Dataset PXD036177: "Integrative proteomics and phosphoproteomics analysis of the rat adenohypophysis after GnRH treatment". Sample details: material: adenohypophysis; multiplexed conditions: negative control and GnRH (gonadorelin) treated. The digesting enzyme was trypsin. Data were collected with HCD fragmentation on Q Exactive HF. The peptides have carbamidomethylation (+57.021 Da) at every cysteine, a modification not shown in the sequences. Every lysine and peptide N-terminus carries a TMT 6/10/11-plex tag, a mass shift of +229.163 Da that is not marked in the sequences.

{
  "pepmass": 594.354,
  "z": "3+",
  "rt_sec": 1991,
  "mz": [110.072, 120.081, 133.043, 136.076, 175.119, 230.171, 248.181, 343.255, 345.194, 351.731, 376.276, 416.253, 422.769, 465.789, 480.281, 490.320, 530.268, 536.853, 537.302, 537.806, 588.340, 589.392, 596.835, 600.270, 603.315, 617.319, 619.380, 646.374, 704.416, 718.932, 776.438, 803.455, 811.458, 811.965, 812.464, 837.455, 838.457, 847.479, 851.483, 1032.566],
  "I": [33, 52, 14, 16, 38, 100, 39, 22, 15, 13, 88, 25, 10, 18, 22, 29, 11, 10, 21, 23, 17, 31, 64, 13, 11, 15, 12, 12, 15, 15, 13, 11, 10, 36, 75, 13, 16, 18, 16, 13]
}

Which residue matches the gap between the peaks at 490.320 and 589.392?
The gap is 99.072, which matches valine (V), residue mass 99.068.

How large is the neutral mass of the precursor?
(m/z − 1.00728) × 3 = 1780.040 Da.

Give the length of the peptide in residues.
9 amino acid residues.

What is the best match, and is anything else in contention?
DKEVFDVNK
Match confidence: confident, 99%
Close rivals: none found

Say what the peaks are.
376.276 y1, 490.320 y2, 589.392 y3, 704.416 y4, 851.483 y5, 718.932 y8(2+), 345.194 b1, 351.731 b2(2+), 416.253 b3(2+), 465.789 b4(2+), 596.835 b6(2+), 646.374 b7(2+), 120.081 imm(F), 230.171 cleaved tag

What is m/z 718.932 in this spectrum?
m/z 718.932 is assigned as y8(2+), that is, the last 8 residues (KEVFDVNK), charge 2+.

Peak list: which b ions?
b1, b2, b3, b4, b6 and b7.

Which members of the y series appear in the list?
y1, y2, y3, y4, y5 and y8.